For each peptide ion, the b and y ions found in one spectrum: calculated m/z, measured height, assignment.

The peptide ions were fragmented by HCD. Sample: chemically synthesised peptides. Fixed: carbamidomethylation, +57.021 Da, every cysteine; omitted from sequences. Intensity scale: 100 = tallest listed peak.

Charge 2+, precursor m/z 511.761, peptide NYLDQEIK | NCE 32
147.1128/16 <y1> | 260.1969/24 <y2> | 278.1135/16 <b2> |
389.2395/7 <y3> | 391.1976/9 <b3> | 517.2980/18 <y4> |
632.3250/66 <y5> | 745.4091/100 <y6> | 908.4724/12 <y7>

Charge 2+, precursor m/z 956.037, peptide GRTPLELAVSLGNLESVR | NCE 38
175.1190/100 <y1> | 214.1299/57 <b2> | 274.1874/17 <y2> |
315.1775/39 <b3> | 361.2194/60 <y3> | 469.2769/4 <b9^2> |
490.2620/5 <y4> | 512.7929/4 <b10^2> | 525.3143/11 <b5> |
654.3569/50 <b6> | 711.4092/7 <b14^2> | 717.3890/5 <y6> |
750.4250/5 <y14^2> | 767.4410/15 <b7> | 774.4105/26 <y7> |
838.4781/34 <b8> | 887.4945/15 <y8> | 937.5466/36 <b9> |
974.5266/70 <y9> | 1024.5786/21 <b10> | 1073.5950/46 <y10> |
1137.6626/9 <b11> | 1144.6321/60 <y11> | 1194.6841/13 <b12> |
1257.7162/53 <y12> | 1308.7271/24 <b13> | 1386.7587/21 <y13> |
1550.8536/5 <b15> | 1596.8955/21 <y15> | 1697.9432/4 <y16>

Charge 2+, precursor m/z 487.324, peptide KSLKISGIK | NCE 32
147.1128/41 <y1> | 216.1343/8 <b2> | 317.2183/8 <y3> |
329.2183/11 <b3> | 404.2504/18 <y4> | 423.2764/18 <y8^2> |
517.3344/23 <y5> | 645.4294/23 <y6> | 714.4509/13 <b7> |
758.5134/36 <y7> | 827.5349/34 <b8> | 845.5455/100 <y8>

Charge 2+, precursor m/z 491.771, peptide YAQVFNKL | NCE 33
132.1019/38 <y1> | 235.1077/84 <b2> | 260.1969/82 <y2> |
261.1577/9 <y4^2> | 363.1663/82 <b3> | 374.2398/67 <y3> |
374.7213/7 <y6^2> | 462.2347/9 <b4> | 521.3082/100 <y4> |
620.3766/73 <y5> | 748.4352/51 <y6> | 819.4723/73 <y7>

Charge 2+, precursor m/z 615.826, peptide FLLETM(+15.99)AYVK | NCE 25
147.1128/5 <y1> | 246.1812/4 <y2> | 261.1598/58 <b2> |
374.2438/9 <b3> | 409.2445/2 <y3> | 480.2816/2 <y4> |
485.7493/21 <y8^2> | 503.2864/4 <b4> | 542.2914/7 <y9^2> |
627.3171/5 <y5> | 728.3647/26 <y6> | 822.4066/1 <b7> |
857.4073/42 <y7> | 970.4914/100 <y8> | 985.4699/2 <b8> |
1083.5754/6 <y9> | 1084.5383/3 <b9>

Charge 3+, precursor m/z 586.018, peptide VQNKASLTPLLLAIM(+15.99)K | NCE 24
147.1128/2 <y1> | 228.1343/8 <b2> | 294.1482/4 <y2> |
352.7224/2 <y6^2> | 371.2163/3 <b7^2> | 407.2323/7 <y3> |
421.7402/18 <b8^2> | 457.7908/100 <y8^2> | 470.2722/10 <b4> |
478.2694/21 <y4> | 508.3146/10 <y9^2> | 526.8086/15 <b10^2> |
541.3093/1 <b5> | 583.3506/12 <b11^2> | 591.3535/30 <y5> |
628.3413/2 <b6> | 639.8926/3 <b12^2> | 675.4112/2 <b13^2> |
704.4375/27 <y6> | 741.4254/10 <b7> | 764.9602/6 <y14^2> |
817.5215/8 <y7> | 828.9895/2 <y15^2> | 842.4730/32 <b8> |
914.5743/36 <y8> | 1015.6220/2 <y9> | 1052.6099/5 <b10> |
1165.6940/1 <b11>

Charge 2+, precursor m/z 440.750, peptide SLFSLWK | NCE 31
147.1128/10 <y1> | 201.1234/31 <b2> | 333.1921/43 <y2> |
340.6920/3 <y5^2> | 348.1918/9 <b3> | 446.2762/13 <y3> |
533.3082/32 <y4> | 680.3766/100 <y5> | 793.4607/3 <y6>

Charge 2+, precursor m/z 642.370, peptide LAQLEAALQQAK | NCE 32
147.1128/73 <y1> | 185.1284/45 <b2> | 218.1499/20 <y2> |
313.1870/100 <b3> | 346.2085/36 <y3> | 426.2711/13 <b4> |
474.2671/37 <y4> | 550.3090/3 <y10^2> | 555.3137/8 <b5> |
587.3511/43 <y5> | 626.3508/11 <b6> | 658.3882/53 <y6> |
697.3879/9 <b7> | 729.4254/83 <y7> | 858.4680/82 <y8> |
971.5520/67 <y9> | 1099.6106/11 <y10> | 1170.6477/6 <y11>

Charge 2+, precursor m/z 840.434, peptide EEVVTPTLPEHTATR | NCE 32
175.1190/6 <y1> | 259.0925/41 <b2> | 347.2037/2 <y3> |
358.1609/33 <b3> | 406.2065/5 <y7^2> | 448.2514/3 <y4> |
457.2293/7 <b4> | 462.7485/3 <y8^2> | 513.2723/2 <y9^2> |
558.2770/5 <b5> | 561.7988/19 <y10^2> | 585.3104/9 <y5> |
612.3226/10 <y11^2> | 714.3529/2 <y6> | 811.4057/55 <y7> |
924.4897/6 <y8> | 1025.5375/8 <y9> | 1122.5902/100 <y10> |
1223.6378/35 <y11> | 1322.7063/15 <y12>

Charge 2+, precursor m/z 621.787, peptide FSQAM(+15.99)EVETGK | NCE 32
147.1128/10 <y1> | 204.1343/30 <y2> | 235.1077/21 <b2> |
305.1819/51 <y3> | 363.1663/13 <b3> | 405.1891/7 <y7^2> |
434.2245/48 <y4> | 440.7077/2 <y8^2> | 504.7370/9 <y9^2> |
533.2930/31 <y5> | 548.2530/14 <y10^2> | 581.2388/2 <b5> |
662.3356/39 <y6> | 710.2814/2 <b6> | 809.3710/54 <y7> |
880.4081/100 <y8> | 1008.4666/25 <y9> | 1095.4987/20 <y10>